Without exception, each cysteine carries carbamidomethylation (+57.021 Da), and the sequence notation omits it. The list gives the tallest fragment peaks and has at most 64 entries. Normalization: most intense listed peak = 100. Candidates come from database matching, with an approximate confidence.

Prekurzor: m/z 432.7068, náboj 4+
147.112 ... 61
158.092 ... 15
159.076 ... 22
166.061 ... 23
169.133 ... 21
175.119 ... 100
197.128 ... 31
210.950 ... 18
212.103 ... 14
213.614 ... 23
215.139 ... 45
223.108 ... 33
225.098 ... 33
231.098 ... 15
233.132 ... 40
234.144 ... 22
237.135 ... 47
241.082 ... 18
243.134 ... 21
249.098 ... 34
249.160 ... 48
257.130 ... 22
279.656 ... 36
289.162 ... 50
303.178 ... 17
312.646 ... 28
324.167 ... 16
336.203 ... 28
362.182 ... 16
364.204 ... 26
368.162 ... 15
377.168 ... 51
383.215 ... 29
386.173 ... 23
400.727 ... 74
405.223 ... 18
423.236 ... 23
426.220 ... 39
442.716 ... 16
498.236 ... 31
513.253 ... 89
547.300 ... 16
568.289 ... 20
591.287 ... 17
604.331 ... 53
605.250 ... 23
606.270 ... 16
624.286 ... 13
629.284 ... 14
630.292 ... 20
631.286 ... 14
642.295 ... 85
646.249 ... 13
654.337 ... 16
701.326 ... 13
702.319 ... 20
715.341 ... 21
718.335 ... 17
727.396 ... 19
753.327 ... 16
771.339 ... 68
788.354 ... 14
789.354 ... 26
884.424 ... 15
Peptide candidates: {"VVHSYEELEESHNR": "99%"}
Modified residues: none | Elemental formula: C73H110N22O27 | Precursor error: +4.1 ppm | Bonds covered: 10 of 13 | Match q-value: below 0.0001 | Source protein: Pyruvate carboxylase (PC, A0A6J2BZN5) | Location: 218-231 | Protein's organism: Zalophus californianus | Observed mass: 1726.798 Da | Residues whose order the peaks leave open: V1-H3, Y5-E6
Labelled peaks:
- 158.092: y1-NH3
- 175.119: y1
- 213.614: y3(2+)
- 215.139: int(EL-CO)
- 225.098: int(HS)
- 237.135: int(VH)
- 243.134: int(EL)
- 257.130: y4(2+)
- 289.162: y2
- 312.646: y5-H2O(2+)
- 324.167: int(VHS)
- 336.203: b3
- 377.168: y6-H2O(2+)
- 386.173: y6(2+)
- 405.223: b4-H2O
- 423.236: b4
- 426.220: y3
- 442.716: y7(2+)
- 513.253: y4
- 568.289: b5-H2O
- 624.286: y5-H2O
- 642.295: y5
- 715.341: b6
- 753.327: y6-H2O
- 771.339: y6
- 884.424: y7

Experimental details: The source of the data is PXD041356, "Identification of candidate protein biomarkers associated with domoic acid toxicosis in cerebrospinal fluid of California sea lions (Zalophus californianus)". Biological source: Zalophus californianus. The digestion used trypsin. Measured on Orbitrap Fusion Lumos.